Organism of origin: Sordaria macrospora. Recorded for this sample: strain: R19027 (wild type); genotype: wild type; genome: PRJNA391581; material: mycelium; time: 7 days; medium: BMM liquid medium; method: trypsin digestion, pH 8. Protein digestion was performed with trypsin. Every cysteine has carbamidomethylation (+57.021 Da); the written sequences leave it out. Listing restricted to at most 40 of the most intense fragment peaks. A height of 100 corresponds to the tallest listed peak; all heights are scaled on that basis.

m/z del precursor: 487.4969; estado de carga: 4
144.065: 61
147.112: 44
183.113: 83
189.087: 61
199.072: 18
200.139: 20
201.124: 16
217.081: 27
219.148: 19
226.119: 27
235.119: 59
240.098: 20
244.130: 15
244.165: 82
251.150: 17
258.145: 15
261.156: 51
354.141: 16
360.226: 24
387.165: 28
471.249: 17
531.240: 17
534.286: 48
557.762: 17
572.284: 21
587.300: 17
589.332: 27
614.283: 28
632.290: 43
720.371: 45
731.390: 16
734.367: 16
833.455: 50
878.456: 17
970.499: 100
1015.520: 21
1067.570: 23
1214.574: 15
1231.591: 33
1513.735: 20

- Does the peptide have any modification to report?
  No, there is none to report.

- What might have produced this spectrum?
  DTAKDTFTPHLMTQVNK [99%]

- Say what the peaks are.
  147.112 → y1 +K
261.156 → y2 +N
360.226 → y3 +V
589.332 → y5 +TQ
720.371 → y6 +M
833.455 → y7 +L
970.499 → y8 +H
1067.570 → y9 +P
534.286 → y9++
217.081 → b2 +DT
531.240 → b5 +AKD
632.290 → b6 +T
557.762 → b10++
244.130 → y2-NH3
471.249 → y4-NH3
1513.735 → y13-H2O
199.072 → b2-H2O
614.283 → b6-H2O
189.087 → a2
200.139 → internal AK
235.119 → internal PH
251.150 → internal HL
Apparently also in the isolation window: EVTDHFVNELEK, 3+, precursor 487.24. Ions: y6 731.390, y7 878.456, y8 1015.520, y10 1231.591